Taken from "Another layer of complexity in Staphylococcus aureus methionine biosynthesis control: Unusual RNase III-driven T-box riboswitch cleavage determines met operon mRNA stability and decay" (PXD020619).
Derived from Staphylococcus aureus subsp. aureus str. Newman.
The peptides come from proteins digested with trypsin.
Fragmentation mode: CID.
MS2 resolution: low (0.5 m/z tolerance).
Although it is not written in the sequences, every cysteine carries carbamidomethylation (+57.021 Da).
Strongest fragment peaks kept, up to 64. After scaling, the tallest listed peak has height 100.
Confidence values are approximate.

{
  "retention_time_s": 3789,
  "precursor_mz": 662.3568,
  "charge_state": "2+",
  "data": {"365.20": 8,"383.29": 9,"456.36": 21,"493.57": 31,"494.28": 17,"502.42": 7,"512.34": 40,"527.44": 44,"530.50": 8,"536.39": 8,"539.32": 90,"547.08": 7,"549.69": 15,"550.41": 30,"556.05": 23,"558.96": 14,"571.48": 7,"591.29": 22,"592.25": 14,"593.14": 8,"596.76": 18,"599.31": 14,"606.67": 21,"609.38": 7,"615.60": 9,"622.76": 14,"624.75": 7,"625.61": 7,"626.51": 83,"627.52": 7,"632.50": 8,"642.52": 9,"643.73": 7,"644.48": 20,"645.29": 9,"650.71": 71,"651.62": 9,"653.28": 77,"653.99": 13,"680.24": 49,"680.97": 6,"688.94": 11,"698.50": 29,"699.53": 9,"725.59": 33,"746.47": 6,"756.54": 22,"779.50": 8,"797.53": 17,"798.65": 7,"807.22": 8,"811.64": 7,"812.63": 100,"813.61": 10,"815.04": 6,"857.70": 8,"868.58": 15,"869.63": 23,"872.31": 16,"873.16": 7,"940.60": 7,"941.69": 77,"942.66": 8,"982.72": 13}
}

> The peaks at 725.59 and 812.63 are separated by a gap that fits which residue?
Gap of 87.04 observed, consistent with residue mass 87.03 for serine (S).

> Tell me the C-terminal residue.
R = arginine.

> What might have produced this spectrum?
1) MDK(+8)ESVVASLAR(+10) (prob. 0.99)

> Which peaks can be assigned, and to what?
y8: 812.63
y10++: 539.32
y6: 626.51
precursor-H2O++: 653.28
y9: 941.69
y5: 527.44
b4: 512.34
y7: 725.59
b6: 698.50
y4: 456.36
b4-H2O: 494.28
b7: 797.53
b8: 868.58
b5: 599.31
y8 isotope: 813.61
b3: 383.29
b6 isotope: 699.53
y9 isotope: 942.66
b7-H2O: 779.50
b3-H2O: 365.20
a5: 571.48
y6-NH3: 609.38
b7 isotope: 798.65
y6 isotope: 627.52

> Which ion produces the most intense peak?
m/z 812.63 is assigned as y8, that is, the last 8 residues (SVVASLAR), charge 1+.